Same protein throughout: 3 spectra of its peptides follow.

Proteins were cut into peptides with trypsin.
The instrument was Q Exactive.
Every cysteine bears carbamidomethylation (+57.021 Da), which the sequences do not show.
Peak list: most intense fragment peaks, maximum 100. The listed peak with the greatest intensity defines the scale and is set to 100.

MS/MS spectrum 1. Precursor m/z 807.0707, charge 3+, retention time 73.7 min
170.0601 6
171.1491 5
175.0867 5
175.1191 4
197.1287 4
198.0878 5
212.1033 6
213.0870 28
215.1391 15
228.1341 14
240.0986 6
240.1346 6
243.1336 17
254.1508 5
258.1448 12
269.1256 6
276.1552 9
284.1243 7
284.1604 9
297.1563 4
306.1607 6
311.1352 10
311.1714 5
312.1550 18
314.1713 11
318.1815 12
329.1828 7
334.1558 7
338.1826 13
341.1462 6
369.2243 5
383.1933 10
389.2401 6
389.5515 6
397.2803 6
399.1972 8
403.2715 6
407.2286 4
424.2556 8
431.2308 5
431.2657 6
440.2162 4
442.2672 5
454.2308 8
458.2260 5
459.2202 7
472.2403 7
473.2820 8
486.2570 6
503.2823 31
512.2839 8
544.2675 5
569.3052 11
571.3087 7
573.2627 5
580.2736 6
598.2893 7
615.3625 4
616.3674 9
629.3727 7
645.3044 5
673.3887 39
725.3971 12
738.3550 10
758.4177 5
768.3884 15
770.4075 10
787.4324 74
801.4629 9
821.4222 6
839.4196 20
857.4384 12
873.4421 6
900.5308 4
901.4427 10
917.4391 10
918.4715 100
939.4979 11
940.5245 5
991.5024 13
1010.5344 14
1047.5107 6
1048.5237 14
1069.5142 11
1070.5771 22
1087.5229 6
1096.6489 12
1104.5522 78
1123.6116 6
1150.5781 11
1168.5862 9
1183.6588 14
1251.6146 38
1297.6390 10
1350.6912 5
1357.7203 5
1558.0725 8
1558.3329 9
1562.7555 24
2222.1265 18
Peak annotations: y2 +EK (276.1552), y3 +I (389.2401), y4 +N (503.2823), y5 +L (616.3674), y6 +G (673.3887), y7 +N (787.4324), y8 +M (918.4715), y9 +W (1104.5522), y10 +F (1251.6146), y11 +V (1350.6912), y13 +PD (1562.7555), b2 +LE (243.1336), b3 +A (314.1713), b5 +SA (472.2403), b6 +V (571.3087), b10 (857.4384), b12 +PD (1069.5142), b13 +V (1168.5862), y2-18 (258.1448), y4-17 (486.2570), y7-17 (770.4075), y8-17 (901.4427), y9-17 (1087.5229), y9-17^2 (544.2675), b4-18 (383.1933), b5-18 (454.2308), b9-18 (768.3884), b10-18 (839.4196), b13-18 (1150.5781), b14-18 (1297.6390), a2 (215.1391), int. PD (213.0870), int. LN (228.1341), int. APD (284.1243), int. FW-28 (306.1607), int. PDV (312.1550), int. ASAV (329.1828), int. FW (334.1558), int. NGLN (399.1972), int. PDVFW (645.3044)
Rank 1: LEASAVGGTAPDVFWMNGLNIEK
ID confidence: almost certain
Apparently also in the isolation window: EQAYIAGYLAAMVSK, charge 2, m/z 807.91; its peaks: y9 (939.4979), y10 (1010.5344), y11 (1123.6116), y13 (1357.7203)

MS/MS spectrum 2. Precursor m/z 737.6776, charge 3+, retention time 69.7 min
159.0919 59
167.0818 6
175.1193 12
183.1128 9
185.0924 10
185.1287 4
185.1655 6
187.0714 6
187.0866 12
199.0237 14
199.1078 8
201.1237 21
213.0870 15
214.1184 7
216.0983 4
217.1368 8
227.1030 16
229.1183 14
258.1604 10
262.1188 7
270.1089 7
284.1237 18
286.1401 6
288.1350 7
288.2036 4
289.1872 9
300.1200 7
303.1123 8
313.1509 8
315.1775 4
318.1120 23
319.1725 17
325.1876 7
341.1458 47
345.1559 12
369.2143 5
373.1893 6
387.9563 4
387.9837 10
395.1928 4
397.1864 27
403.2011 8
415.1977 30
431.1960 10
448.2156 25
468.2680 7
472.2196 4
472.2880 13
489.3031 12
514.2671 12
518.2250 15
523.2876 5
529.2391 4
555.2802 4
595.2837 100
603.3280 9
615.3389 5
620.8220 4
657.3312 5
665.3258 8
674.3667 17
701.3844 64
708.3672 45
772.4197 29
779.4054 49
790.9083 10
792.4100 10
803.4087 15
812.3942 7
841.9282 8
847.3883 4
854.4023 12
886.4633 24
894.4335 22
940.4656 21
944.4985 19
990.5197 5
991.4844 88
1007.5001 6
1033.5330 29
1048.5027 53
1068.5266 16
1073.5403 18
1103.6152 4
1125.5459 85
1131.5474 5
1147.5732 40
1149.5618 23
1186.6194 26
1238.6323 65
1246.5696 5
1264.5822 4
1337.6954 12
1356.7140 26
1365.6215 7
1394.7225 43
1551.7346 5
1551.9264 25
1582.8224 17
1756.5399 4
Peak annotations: y1 +R (175.1193), y3 +SG (319.1725), y4 +E (448.2156), y5 +F (595.2837), y6 +L (708.3672), y7 +A (779.4054), y8 +D (894.4335), y9 +P (991.4844), y10 +G (1048.5027), y11 +T (1149.5618), y12 +D (1264.5822), y13 +T (1365.6215), b3 +GAS (216.0983), b4 +P (313.1509), y11-18 (1131.5474), y12-18 (1246.5696), b6-18 (529.2391), int. GPD (270.1089), int. PDA (284.1237), int. GPDA (341.1458), int. PSFA (403.2011), int. PSFAD (518.2250)
Rank 1: GASPSFADLTDTGPDALFESGR
ID confidence: almost certain
Apparently also in the isolation window: ADMLVTWGVLGGAHEAMPTVR, charge 3, m/z 737.71; its peaks: b2 (187.0714), b3 (318.1120), b4 (431.1960), y4 (472.2880), y5 (603.3280), y6 (674.3667), y7 (803.4087), y8 (940.4656), y10 (1068.5266), y11 (1125.5459), y12 (1238.6323), y13 (1337.6954), y14 (1394.7225)

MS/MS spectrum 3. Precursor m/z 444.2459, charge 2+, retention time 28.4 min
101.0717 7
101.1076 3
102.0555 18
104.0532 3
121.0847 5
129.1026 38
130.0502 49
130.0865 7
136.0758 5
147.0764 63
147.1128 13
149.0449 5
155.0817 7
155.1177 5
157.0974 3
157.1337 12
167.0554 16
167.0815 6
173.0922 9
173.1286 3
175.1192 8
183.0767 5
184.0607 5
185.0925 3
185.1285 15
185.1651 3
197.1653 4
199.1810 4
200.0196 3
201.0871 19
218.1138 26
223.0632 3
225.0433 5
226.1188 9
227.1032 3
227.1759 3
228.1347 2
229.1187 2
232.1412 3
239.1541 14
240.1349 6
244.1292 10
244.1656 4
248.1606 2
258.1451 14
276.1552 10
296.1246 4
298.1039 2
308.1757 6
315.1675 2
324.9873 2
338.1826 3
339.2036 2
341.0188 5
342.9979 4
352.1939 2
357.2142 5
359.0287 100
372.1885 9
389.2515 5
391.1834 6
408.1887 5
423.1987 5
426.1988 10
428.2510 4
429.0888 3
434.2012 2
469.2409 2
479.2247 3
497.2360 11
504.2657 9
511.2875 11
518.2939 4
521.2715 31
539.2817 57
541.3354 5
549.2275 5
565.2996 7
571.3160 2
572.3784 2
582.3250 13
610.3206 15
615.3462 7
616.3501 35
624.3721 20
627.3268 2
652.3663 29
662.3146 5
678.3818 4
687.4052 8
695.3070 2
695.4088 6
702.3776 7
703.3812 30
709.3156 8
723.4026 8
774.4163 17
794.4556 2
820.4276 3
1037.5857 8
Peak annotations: y1 +Q (147.0764), y2 +A (218.1138), y5 +KIL (572.3784), y6 +D (687.4052), b2 +EA (201.0871), y1-17 (130.0502), b2-18 (183.0767), b3-18 (298.1039), b4-18 (426.1988), b5-18 (539.2817), b6-18 (652.3663), b7-18 (723.4026), a1 (102.0555), a2 (173.0922), int. ADK (315.1675), int. DKI (357.2142), int. ADKI (428.2510), imm. Q (101.0717), imm. K (101.1076)
Rank 1: EADKILAQ
ID confidence: highly likely

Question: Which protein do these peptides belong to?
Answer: ABC transporter, solute-binding protein (FUT82_11165, A0A0B7GQD9, Treponema phagedenis).

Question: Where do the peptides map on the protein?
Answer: LEASAVGGTAPDVFWMNGLNIEK (100-122), GASPSFADLTDTGPDALFESGR (263-284), EADKILAQ (432-439).

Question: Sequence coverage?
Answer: 12% (53 of 439 residues).